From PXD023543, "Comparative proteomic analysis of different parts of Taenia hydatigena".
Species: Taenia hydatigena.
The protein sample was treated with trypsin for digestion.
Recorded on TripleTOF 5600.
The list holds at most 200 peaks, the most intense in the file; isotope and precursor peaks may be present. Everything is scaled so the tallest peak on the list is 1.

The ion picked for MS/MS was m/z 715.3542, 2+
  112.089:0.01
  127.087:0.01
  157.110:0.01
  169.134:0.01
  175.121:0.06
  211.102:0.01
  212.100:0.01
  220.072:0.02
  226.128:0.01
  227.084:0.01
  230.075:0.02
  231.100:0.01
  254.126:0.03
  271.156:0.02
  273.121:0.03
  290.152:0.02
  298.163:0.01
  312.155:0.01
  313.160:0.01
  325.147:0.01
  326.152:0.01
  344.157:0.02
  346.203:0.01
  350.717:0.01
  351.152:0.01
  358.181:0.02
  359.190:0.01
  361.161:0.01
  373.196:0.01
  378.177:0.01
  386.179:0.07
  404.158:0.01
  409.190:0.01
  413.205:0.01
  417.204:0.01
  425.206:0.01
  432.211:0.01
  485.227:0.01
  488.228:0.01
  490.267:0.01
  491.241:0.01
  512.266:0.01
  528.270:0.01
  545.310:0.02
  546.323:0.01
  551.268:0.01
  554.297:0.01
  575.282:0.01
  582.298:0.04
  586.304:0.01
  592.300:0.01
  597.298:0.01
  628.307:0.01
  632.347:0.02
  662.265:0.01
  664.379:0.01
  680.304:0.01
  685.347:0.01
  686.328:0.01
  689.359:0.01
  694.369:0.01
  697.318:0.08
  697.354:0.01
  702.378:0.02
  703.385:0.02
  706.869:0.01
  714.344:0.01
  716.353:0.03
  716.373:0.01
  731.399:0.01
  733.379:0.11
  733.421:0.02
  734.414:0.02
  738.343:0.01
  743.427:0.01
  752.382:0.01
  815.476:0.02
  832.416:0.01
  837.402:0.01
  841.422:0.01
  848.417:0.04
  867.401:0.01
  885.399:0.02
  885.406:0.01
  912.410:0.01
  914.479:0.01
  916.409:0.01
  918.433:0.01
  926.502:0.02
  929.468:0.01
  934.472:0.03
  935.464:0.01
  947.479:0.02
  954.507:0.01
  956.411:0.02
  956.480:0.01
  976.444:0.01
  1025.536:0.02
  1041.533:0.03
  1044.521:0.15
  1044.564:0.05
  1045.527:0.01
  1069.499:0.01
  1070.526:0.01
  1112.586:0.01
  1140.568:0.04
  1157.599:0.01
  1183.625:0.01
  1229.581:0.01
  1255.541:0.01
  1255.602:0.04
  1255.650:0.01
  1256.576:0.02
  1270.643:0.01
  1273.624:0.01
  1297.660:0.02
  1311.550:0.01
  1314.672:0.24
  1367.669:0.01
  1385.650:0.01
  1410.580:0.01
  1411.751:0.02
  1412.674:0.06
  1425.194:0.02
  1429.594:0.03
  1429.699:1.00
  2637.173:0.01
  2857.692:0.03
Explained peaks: 175.12 = y1 +R | 545.31 = y5 | 632.35 = y6 +S | 733.38 = y7 +T | 848.42 = y8 +D | 947.48 = y9 +V | 1044.52 = y10 +P | 1314.67 = y12 +NR | 230.08 = b2 +DN | 386.18 = b3 +R | 582.30 = b5 +PV | 697.32 = b6 +D | 885.40 = b8 +TS | 1140.57 = b11 +ALA | 1255.60 = b12 +D | 628.31 = b12++ | 273.12 = y2-NH3 | 344.16 = y3-NH3 | 528.27 = y5-NH3 | 929.47 = y9-H2O | 1183.63 = y11-NH3 | 592.30 = y11-NH3++ | 1297.66 = y12-NH3 | 680.30 = b6-NH3 | 867.40 = b8-H2O | 358.18 = a3 | 1429.70 = precursor | 312.16 = internal-PVD | 413.21 = internal-PVDT | 112.09 = Imm-R-NH3 | 1045.53 = y10 13C
Proposed peptide: DNRPVDTSALADR - 0.99
Formula: C57H96N20O23 | Theoretical neutral mass: 1428.6957 Da | Precursor error: -1.3 ppm | Explained intensity: 63% | Protein: Basement membrane-specific heparan sulfate proteoglycan core protein (TcWFU_005152, A0ABR4QRE0) | Residues: 4747-4759 | Precursor neutral mass: 1428.694 Da | Order taken from the database: A9-A11